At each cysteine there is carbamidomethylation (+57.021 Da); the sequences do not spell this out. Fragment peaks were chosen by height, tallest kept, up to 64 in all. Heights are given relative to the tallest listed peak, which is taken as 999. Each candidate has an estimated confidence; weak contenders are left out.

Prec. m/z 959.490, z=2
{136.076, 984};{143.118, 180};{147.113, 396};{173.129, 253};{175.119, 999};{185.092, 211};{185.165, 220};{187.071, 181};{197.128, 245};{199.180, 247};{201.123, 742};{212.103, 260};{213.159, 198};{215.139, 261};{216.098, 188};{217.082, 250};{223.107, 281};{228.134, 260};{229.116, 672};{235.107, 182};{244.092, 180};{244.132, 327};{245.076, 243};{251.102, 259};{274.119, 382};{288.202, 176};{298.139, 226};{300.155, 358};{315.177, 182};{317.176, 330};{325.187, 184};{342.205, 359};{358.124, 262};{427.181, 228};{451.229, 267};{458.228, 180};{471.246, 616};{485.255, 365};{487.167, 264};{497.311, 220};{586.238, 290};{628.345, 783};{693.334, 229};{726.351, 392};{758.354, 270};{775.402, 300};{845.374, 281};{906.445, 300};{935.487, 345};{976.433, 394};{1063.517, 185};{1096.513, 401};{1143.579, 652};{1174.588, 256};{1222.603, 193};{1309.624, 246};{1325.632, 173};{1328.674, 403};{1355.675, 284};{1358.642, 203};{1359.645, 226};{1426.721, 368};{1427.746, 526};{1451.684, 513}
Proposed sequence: IDSEIDALMTGALDKPTK
Certainty: possible
Lower-ranked matches: LDEATRNLNEQASTKAR at M+1 (unlikely)
More than one sequence is compatible with the scan.
Precursor neutral mass: 1916.965 Da
Fragment ions for the leading candidate: 147.11 = y1 | 201.12 = a2 | 229.12 = b2 | 298.14 = b3-H2O | 427.18 = b4-H2O

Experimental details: Species sampled: Schistosoma mansoni. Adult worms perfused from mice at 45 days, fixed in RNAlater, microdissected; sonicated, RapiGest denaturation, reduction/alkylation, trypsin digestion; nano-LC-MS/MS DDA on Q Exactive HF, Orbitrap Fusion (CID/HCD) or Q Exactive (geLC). Sample details: material: male posterior third (back end); time: adult, 45 days after mouse infection; sex: male. Protease used: trypsin.